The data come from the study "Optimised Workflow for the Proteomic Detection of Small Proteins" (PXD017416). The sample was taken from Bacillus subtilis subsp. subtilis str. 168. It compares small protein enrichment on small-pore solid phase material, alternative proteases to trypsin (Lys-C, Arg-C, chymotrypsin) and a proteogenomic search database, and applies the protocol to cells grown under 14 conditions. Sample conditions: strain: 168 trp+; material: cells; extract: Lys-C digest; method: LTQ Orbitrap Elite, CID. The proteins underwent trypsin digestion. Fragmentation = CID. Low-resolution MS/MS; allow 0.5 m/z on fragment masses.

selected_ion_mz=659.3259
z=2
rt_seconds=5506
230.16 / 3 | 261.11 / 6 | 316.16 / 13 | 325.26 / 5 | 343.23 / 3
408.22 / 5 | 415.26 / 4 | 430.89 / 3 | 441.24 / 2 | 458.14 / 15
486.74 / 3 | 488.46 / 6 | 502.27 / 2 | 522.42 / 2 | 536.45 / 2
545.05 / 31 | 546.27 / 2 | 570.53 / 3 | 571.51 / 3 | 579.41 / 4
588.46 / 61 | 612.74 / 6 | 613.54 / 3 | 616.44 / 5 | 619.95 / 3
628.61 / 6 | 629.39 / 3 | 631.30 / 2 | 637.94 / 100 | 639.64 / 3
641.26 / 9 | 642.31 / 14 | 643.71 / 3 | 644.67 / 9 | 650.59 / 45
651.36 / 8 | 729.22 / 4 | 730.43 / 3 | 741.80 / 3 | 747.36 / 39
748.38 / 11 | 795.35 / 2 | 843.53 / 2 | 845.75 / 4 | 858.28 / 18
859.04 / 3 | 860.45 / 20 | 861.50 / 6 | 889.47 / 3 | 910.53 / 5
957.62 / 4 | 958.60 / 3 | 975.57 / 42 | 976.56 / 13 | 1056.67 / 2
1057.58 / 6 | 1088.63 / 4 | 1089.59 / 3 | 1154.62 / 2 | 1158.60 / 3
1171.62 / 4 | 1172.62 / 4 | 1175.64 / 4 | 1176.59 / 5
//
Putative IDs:
1. (carb)-VSIDISDHFNK - 85%
Modifications: carbamylation on the N-terminus
Theoretical neutral mass: 1316.6361 Da
Matched intensity: 56%
Backbone bonds with an ion: 8 of 10
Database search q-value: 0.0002
Protein: 2-oxoglutarate dehydrogenase E1 component (odhA, P23129)
Location: 832-842
Explained peaks: b2 at 230.16 | y2 at 261.11 | b3-H2O at 325.26 | b3 at 343.23 | y3 at 408.22 | b4 at 458.14 | y9 2+ or y4 at 545.05 | b5 at 571.51 | y10 2+ at 588.46 | y5-H2O at 642.31 | precursor-H2O 2+ at 650.59 | y6 at 747.36 | y6 13C at 748.38 | y7 at 860.45 | y7 13C at 861.50 | b8 at 910.53 | y8 at 975.57 | y8 13C at 976.56 | b9 at 1057.58 | y9 at 1088.63 | b10-NH3 at 1154.62 | y10-NH3 at 1158.60 | b10 at 1171.62 | y10 at 1175.64